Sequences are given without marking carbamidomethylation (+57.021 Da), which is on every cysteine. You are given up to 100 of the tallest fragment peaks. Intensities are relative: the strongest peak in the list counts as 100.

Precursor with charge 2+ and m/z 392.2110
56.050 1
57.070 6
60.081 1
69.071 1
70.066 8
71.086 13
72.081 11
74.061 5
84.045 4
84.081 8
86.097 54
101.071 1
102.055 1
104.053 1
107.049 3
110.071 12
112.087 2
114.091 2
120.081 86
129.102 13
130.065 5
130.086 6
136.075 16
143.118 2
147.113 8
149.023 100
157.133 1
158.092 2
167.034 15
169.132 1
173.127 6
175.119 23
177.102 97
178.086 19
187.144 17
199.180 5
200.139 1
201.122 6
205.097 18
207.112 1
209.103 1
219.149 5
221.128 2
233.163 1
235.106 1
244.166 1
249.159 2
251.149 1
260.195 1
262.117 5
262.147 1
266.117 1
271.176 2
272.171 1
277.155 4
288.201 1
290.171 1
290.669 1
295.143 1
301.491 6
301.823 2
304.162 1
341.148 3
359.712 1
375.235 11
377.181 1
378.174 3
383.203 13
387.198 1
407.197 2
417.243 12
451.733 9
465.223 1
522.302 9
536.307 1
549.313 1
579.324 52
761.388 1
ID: GFGFSIR
Reliability: toss-up, 50%
Also possible: GFGFSLR [toss-up, 50%]
These differ only by I and L, which have the same mass.
Observed mass: 782.407 Da
Fragment matches (first sequence): {"177.102": "a2+", "120.081": "imm F", "86.097": "imm L/I", "579.324": "y5+", "175.119": "y1+", "205.097": "b2+", "383.203": "precursor-H2O++", "375.235": "y3+", "522.302": "y4+", "173.127": "int(SI-CO)", "201.122": "int(SI)", "262.117": "b3+", "112.087": "imm R-NH3", "158.092": "y1-NH3+", "271.176": "y2-NH3+", "288.201": "y2+", "207.112": "int(FS-CO)", "235.106": "int(FS)"}

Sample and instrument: The sample comes from Nasonia vitripennis. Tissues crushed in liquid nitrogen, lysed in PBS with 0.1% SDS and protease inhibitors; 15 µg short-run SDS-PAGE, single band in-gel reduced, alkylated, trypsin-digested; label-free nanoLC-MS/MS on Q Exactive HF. Proteins were proteolysed with trypsin. Spectra were acquired on Q Exactive HF.